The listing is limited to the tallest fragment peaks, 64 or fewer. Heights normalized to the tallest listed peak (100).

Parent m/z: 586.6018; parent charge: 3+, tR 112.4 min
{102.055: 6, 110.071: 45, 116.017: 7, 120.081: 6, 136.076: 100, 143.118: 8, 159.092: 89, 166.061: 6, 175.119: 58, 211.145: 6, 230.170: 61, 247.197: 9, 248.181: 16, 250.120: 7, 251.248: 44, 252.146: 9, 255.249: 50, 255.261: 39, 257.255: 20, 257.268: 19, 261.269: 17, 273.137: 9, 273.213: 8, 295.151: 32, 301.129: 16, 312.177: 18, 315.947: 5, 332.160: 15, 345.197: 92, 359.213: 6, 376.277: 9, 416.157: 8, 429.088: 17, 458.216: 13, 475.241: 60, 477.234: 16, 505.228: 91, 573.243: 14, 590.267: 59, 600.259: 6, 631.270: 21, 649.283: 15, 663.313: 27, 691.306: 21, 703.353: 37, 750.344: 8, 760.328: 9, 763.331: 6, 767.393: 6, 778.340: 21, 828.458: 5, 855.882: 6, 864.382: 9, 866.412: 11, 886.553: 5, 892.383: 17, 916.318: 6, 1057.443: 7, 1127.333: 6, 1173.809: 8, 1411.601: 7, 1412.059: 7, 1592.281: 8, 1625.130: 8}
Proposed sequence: [TMT6plex]-N[Deamidated]C[Carbamidomethyl]WSNYLDYHR
ID confidence: 0.99
Not ruled out: none in contention
PTMs: a TMT 6/10/11-plex tag on the N-terminus, deamidation on N1 and carbamidomethylation on C2
Formula: C75[13C]4H109N20[15N]O23S
Calculated mass: 1756.7830 Da
Error: +0.3 ppm
Explained intensity: 67%
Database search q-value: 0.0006
Order taken from the database: none
Matched peaks: Imm-H 110.071; Imm-Y 136.076; Imm-W 159.092; y1 175.119; intact tag 230.170; int YH-CO 273.137; y2-NH3 295.151; int YH 301.129; y2 312.177; b1 345.197; int DYH 416.157; y3-NH3 458.216; y3 475.241; a2 477.234; b2 505.228; y4-NH3 573.243; y4 590.267; a3 663.313; b3 691.306; y5 703.353; a4 750.344; b4-H2O 760.328; b4 778.340; a5 864.382; y6 866.412; b5 892.383

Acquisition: Sample organism: Cyprinodon variegatus. The sample: run type: fraction series; material: liver; sex: male; TMT mix: 5 ethinyl estradiol 100 ng/L pools and 5 solvent control (DMSO) pools; time: 7 days exposure. Proteolysis: trypsin. Mass spectrometer: LTQ Orbitrap Elite.